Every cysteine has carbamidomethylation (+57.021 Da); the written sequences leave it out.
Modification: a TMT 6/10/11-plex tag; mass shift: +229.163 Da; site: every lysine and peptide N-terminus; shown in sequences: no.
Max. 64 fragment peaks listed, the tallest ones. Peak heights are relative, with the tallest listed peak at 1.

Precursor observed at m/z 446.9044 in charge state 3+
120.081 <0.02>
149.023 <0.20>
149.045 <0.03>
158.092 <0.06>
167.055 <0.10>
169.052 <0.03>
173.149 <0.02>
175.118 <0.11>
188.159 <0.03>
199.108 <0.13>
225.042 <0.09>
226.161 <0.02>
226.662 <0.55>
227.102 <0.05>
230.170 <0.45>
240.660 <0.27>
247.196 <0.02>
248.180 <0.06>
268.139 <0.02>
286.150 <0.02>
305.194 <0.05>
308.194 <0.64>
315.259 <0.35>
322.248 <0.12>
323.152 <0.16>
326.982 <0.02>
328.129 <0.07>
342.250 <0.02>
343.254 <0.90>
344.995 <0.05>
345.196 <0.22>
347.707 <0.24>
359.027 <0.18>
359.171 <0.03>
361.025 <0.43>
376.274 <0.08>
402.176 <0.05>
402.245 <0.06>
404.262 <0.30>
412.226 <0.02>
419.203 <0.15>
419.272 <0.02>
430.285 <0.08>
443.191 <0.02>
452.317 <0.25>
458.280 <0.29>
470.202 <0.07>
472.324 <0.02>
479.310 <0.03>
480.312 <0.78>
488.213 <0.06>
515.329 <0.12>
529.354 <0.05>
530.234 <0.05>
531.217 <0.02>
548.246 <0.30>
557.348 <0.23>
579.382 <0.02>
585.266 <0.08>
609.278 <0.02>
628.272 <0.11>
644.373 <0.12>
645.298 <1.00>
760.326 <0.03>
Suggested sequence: LHVDPEN[Ammonia-loss]FR [medium]
Peak annotations:
ion	m/z
y1	175.118
y3	419.203
y4	548.246
y5	645.298
y5++	323.152
y6	760.326
b1	343.254
b2	480.312
b2++	240.660
b3	579.382
b4++	347.707
y1-NH3	158.092
y3-NH3	402.176
y4-H2O	530.234
y4-NH3	531.217
y5-NH3	628.272
a1	315.259
a2	452.317
internal PE-CO	199.108
internal PE	227.102
immonium F	120.081
intact tag	230.170

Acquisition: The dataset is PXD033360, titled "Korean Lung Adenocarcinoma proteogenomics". Origin (species): Homo sapiens. Experimental condition: material: lung tissue; clinical group: never-smoker lung adenocarcinoma without EGFR or ALK alteration; extract: tryptic peptides, high-pH reversed-phase fraction, global proteome; fraction: 12. Enzyme used for proteolysis: trypsin. Spectra from Q Exactive, fragmentation method HCD.